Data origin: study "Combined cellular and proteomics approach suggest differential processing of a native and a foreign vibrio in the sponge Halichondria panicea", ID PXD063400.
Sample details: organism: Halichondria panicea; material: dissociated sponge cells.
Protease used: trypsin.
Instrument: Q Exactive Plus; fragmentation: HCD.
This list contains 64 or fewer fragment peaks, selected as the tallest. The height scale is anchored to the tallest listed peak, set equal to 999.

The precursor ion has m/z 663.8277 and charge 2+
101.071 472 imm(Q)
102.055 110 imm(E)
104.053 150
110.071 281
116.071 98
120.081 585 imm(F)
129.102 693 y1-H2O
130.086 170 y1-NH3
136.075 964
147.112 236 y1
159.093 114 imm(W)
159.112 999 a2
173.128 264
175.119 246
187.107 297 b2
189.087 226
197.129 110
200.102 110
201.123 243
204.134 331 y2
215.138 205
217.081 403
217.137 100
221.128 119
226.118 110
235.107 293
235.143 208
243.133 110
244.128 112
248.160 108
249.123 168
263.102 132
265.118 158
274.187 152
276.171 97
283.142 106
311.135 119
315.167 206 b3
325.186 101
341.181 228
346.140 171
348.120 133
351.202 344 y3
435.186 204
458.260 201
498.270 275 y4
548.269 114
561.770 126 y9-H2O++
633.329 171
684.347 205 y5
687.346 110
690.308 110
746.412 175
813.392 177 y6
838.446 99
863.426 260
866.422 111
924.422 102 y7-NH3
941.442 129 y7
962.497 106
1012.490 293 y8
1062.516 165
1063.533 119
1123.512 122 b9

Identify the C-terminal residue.
Lysine, written K.

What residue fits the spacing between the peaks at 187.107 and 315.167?
Observed difference: 128.060. Matching residue: glutamine (Q). Residue mass: 128.059.

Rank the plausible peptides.
SVQAQEWFFGK (99%)